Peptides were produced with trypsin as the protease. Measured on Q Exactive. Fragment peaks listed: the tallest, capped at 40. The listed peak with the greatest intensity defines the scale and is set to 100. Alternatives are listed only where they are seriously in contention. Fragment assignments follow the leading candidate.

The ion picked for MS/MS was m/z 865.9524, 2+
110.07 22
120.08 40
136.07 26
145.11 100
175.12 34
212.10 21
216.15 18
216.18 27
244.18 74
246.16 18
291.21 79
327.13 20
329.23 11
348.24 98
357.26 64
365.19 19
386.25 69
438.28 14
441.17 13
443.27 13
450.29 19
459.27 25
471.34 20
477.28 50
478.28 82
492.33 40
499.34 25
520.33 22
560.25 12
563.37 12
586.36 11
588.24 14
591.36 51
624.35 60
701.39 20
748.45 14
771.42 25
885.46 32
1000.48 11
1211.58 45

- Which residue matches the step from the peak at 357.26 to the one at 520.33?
  Gap of 163.07 observed, consistent with residue mass 163.06 for tyrosine (Y).

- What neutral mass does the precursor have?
  Computed: 1729.890 Da. Method: (m/z − 1.00728) × 2.

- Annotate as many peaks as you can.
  {"intact tag": 145.11, "y2": 348.24, "y1": 291.21, "b1": 244.18, "b2": 357.26, "y4": 624.35, "y3": 477.28, "y9": 1211.58, "a3": 492.33, "imm(F)": 120.08, "y6": 885.46, "a1": 216.18, "imm(Y)": 136.07, "y5": 771.42, "y3-H2O": 459.27, "b3": 520.33, "int. PN": 212.10, "int. PND": 327.13, "int. PNDNF": 588.24, "int. PNDN": 441.17, "y7": 1000.48}

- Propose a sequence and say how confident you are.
  [+144.1021]-VLYPNDNFFEGK[+144.1021]
Confidence in the match: near certain

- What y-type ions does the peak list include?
  y1, y2, y3, y4, y5, y6, y7 and y9.

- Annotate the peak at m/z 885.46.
  Peak at m/z 885.46, assigned y6: the last 6 residues (NFFEGK), charge 1+.